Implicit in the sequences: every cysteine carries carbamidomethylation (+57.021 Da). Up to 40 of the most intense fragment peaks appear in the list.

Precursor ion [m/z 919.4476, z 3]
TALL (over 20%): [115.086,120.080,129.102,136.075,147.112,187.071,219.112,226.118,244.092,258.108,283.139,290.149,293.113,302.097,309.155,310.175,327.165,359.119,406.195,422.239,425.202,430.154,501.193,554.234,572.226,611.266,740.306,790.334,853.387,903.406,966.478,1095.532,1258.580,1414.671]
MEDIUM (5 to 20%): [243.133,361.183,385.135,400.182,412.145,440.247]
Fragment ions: [(147.112, "y1+"), (310.175, "y2+"), (425.202, "y3+"), (611.266, "y5+"), (740.306, "y6+"), (853.387, "y7+"), (966.478, "y8+"), (1258.580, "y10+"), (1414.671, "y12+"), (244.092, "b3+"), (359.119, "b4+"), (430.154, "b5+"), (501.193, "b6+"), (572.226, "b7+"), (790.334, "b9+"), (129.102, "y1-H2O+"), (412.145, "b5-H2O+"), (187.071, "internal DA"), (219.112, "internal AF"), (226.118, "internal PQ"), (243.133, "internal EL"), (258.108, "internal ADA"), (290.149, "internal AAF"), (293.113, "internal YE"), (302.097, "internal DAD"), (309.155, "internal PQT-H2O"), (327.165, "internal PQT"), (361.183, "internal AAAF"), (406.195, "internal YEL"), (440.247, "internal IPQT"), (120.080, "imm(F)"), (136.075, "imm(Y)")]
Candidate: GDADAAAFAIPQTIGVYELLEGEDYK
Match confidence: 99%
Modified residues: none | Molecular formula: C124H186N28O43 | Mass error: -0.7 ppm | Intensity explained: 88% | Bond coverage: 15 of 25 | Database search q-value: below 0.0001 | Observed mass: 2755.321 Da | Order not shown by the fragments: G1-A3, F8-A9, I10-I14, G15-V16, Y17-E18, G22-E23

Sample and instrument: Recorded for this sample: material: cell pellet. Proteins were subjected to digestion with trypsin. The measurements were made on Q Exactive.